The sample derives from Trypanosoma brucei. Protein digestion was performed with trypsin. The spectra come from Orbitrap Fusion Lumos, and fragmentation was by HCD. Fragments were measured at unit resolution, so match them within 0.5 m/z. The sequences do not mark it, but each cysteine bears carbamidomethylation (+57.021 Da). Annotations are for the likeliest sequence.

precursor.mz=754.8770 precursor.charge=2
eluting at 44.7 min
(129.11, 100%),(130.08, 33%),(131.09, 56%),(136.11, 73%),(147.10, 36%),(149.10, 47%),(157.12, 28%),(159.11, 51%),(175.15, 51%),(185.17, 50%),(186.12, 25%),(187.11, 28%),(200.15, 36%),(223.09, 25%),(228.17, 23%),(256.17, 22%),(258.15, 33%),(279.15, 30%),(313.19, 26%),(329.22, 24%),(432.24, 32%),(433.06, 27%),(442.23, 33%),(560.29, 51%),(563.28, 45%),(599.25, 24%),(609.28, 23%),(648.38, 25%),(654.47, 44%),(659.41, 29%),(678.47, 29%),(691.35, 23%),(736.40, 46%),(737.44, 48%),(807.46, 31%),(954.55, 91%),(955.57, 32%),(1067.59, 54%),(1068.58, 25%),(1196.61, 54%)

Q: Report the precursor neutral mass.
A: Subtract 1.00728 from the m/z and multiply the result by 2: 1507.739 Da.

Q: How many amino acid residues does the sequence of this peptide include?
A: 12 residues in total.

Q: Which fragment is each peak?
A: 157.12 -> y1-H2O or a2, 175.15 -> y1, 185.17 -> b2, 313.19 -> b3, 432.24 -> y3, 442.23 -> b4, 563.28 -> y4, 599.25 -> y9^2, 678.47 -> y5, 807.46 -> y6, 954.55 -> y7, 955.57 -> y7 13C, 1067.59 -> y8, 1068.58 -> y8 13C, 1196.61 -> y9

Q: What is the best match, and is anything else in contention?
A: IAQEIFEDMKER - 99%

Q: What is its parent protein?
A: Small GTP-binding protein Rab1 (Tb08.4A8.220, D6XLJ6), residues 172 to 183.

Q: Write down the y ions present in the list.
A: y1, y3, y4, y5, y6, y7, y8 and y9.